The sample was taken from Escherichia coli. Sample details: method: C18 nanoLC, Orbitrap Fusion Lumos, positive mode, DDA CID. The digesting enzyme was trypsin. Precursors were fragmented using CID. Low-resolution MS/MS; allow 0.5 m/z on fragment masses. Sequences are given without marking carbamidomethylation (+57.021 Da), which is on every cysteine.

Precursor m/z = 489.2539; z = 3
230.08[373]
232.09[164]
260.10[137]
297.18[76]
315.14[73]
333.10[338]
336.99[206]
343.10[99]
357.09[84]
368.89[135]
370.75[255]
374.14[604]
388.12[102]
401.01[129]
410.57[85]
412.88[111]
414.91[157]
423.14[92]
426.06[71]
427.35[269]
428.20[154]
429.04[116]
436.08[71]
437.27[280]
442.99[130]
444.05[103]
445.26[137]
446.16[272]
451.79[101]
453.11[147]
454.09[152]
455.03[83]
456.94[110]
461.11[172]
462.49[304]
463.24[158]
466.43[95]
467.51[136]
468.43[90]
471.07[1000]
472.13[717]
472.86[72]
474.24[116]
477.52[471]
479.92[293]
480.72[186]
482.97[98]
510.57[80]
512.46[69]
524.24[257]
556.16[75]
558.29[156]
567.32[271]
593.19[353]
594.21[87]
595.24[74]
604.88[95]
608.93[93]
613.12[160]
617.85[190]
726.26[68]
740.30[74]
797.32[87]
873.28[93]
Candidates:
1. EQANVALM[+15.9949]FLTGR [99%]
PTMs: oxidation on M8
Elemental formula: C63H104N18O20S
Theoretical neutral mass: 1464.7395 Da
Explained intensity: 36%
Bonds covered: 9 of 12
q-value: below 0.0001
Protein match: Aerobic respiration control protein ArcA (arcA, P0A9Q3)
Protein's organism: Escherichia coli
Precursor neutral mass: 1464.740 Da
Stretches of unproven order: E1-Q2, A3-N4, G12-R13
Explained peaks:
230.08[373] [a2]
232.09[164] [y2]
260.10[137] [?]
297.18[76] [y5^2]
315.14[73] [y3-18]
333.10[338] [y3]
336.99[206] [?]
343.10[99] [?]
357.09[84] [?]
368.89[135] [?]
370.75[255] [y6^2]
374.14[604] [?]
388.12[102] [?]
401.01[129] [?]
410.57[85] [?]
412.88[111] [?]
414.91[157] [?]
423.14[92] [?]
426.06[71] [b4-17]
427.35[269] [y7^2]
428.20[154] [?]
429.04[116] [?]
436.08[71] [?]
437.27[280] [b8^2]
442.99[130] [?]
444.05[103] [?]
445.26[137] [?]
446.16[272] [y4]
451.79[101] [?]
453.11[147] [?]
454.09[152] [?]
455.03[83] [?]
456.94[110] [?]
461.11[172] [?]
462.49[304] [y8^2]
463.24[158] [?]
466.43[95] [?]
467.51[136] [?]
468.43[90] [?]
471.07[1000] [?]
472.13[717] [?]
472.86[72] [?]
474.24[116] [?]
477.52[471] [?]
479.92[293] [?]
480.72[186] [?]
482.97[98] [?]
510.57[80] [b9^2]
512.46[69] [y9^2]
524.24[257] [?]
556.16[75] [?]
558.29[156] [b10-18^2]
567.32[271] [b10^2]
593.19[353] [y5]
594.21[87] [y5 iso1]
595.24[74] [?]
604.88[95] [y11^2]
608.93[93] [?]
613.12[160] [b6]
617.85[190] [b11^2]
726.26[68] [b7]
740.30[74] [y6]
797.32[87] [?]
873.28[93] [b8]